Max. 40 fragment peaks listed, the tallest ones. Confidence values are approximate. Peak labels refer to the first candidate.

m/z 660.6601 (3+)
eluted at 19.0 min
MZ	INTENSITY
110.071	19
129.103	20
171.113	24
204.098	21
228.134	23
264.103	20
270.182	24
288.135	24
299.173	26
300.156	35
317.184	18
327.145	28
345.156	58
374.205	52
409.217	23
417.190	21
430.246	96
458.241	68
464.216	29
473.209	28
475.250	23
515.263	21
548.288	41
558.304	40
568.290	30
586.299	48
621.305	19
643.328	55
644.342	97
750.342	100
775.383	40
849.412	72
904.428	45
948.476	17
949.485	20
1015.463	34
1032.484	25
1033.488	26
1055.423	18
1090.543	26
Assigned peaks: 750.342 = b7, 849.412 = b8, 586.299 = y5-NH3, 904.428 = y8, 775.383 = y7, 1015.463 = y9-NH3, 1033.488 = y9 M+1, 1032.484 = y9, 409.217 = b4, 129.103 = y1-H2O, 949.485 = b9 M+1, 621.305 = b6, 110.071 = imm(H), 948.476 = b9
Putative peptide: HVATPDEVVQEGDEVEVK 90%
Molecular formula: C84H134N22O33
Monoisotopic mass: 1978.9484 Da
Matched intensity: 35%
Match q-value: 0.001
Protein: 4-hydroxy-3-methylbut-2-enyl diphosphate reductase (ispH, A0A1M6HHQ0)
Residues: 639-656
Neutral mass: 1978.958 Da
Order taken from the database: H1-T4, P5-D6, G12-K18

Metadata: Sample details: organism: Desulfofundulus kuznetsovii; strain: TPOSR; material: cells; genotype: wild type; treatment: electron donor: butanol; dose: 5 mM; medium: sulfate basal medium with cobalt and vitamin B12; time: mid-exponential phase; setting: 55 °C. Protease used: trypsin. Instrument: Orbitrap Exploris 480; fragmentation: HCD.